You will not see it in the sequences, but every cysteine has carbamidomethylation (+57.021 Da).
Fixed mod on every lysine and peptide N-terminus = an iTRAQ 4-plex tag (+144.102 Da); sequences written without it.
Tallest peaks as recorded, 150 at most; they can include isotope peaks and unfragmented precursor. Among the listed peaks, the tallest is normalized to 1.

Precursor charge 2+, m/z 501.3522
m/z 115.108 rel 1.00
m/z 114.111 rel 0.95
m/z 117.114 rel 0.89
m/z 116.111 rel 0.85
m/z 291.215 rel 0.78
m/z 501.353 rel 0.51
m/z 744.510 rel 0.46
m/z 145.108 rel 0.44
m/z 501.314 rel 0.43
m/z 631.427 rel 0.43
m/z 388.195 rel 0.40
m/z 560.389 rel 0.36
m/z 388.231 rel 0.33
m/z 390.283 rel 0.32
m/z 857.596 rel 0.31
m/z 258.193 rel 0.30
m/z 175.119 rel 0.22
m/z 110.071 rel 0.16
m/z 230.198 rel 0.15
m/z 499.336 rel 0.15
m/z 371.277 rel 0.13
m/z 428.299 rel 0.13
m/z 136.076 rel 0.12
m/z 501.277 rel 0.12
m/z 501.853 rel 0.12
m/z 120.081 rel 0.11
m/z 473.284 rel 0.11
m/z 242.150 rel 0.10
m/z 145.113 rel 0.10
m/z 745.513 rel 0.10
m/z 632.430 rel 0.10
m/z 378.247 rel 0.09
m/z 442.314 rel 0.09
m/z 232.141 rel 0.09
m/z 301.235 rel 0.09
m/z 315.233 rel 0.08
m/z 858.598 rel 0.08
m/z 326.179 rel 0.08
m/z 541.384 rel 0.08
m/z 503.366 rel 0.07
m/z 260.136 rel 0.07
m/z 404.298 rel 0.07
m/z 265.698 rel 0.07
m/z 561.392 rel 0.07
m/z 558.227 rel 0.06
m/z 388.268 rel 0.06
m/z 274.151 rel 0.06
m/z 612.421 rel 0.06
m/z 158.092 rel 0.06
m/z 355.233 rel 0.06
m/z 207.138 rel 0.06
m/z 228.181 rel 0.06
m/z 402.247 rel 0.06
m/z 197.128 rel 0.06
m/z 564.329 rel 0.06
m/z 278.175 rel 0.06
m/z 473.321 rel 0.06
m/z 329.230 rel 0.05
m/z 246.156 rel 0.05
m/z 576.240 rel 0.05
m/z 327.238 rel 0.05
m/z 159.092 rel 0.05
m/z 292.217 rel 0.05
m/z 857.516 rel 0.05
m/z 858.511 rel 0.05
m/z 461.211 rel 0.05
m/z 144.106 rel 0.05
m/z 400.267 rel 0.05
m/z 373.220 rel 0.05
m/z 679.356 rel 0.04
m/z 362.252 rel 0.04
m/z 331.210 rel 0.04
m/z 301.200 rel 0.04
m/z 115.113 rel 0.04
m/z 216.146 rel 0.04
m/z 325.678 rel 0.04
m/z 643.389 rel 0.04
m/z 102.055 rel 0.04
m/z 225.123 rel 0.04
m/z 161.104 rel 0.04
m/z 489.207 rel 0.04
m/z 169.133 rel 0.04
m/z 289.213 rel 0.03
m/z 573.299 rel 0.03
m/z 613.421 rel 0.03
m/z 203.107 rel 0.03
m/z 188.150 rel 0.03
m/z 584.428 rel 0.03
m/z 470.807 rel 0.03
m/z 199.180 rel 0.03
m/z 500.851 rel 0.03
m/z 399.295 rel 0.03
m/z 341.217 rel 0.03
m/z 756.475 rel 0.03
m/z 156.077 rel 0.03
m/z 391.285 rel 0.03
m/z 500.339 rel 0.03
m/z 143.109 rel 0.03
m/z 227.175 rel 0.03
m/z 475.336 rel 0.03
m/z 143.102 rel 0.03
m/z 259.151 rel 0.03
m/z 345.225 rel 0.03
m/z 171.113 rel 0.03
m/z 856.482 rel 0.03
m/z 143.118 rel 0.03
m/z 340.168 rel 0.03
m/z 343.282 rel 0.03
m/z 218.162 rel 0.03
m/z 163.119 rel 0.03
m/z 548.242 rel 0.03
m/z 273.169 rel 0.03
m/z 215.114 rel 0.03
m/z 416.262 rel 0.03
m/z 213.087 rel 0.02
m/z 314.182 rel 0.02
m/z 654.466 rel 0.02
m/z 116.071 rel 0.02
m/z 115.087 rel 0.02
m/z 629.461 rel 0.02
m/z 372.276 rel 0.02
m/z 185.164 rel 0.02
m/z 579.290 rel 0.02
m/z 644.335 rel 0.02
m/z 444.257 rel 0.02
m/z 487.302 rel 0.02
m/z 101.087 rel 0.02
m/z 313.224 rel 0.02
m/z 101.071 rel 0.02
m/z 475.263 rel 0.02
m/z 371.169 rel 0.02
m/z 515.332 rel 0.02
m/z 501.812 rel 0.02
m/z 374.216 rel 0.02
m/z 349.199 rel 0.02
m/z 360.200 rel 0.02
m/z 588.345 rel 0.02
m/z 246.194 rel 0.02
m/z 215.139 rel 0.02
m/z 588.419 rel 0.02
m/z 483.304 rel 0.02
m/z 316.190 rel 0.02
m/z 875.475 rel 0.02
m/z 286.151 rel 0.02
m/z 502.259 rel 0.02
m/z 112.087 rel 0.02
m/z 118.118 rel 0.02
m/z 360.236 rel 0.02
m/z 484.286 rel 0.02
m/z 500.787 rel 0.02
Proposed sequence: IIAGLVK
Confidence: 0.98
Lower-ranked matches: nothing close
Modified residues: only the fixed ones
Theoretical neutral mass: 1000.6888 Da
Precursor mass error: +1.0 ppm
Backbone bonds with an ion: 6 of 6
Neutral mass: 1000.690 Da
Fragment assignments:
291.215	y1
390.283	y2
503.366	y3
560.389	y4
631.427	y5
744.510	y6
258.193	b1
371.277	b2
442.314	b3
499.336	b4
612.421	b5
230.198	a1
343.282	a2
584.428	a5
501.353	p++
242.150	IAG internal
341.217	AGLV internal
355.233	IAGL internal
145.108	intact tag
114.111	reporter ion
115.108	reporter ion
115.113	reporter ion
116.111	reporter ion
117.114	reporter ion
118.118	reporter ion isotope
292.217	y1 isotope
391.285	y2 isotope
500.339	b4 isotope
501.853	p++ isotope
561.392	y4 isotope
613.421	b5 isotope
632.430	y5 isotope
745.513	y6 isotope

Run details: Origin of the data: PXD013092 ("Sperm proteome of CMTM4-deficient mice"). Species of origin: Mus musculus. The digest was prepared with trypsin. Mass spectrometer used: Q Exactive.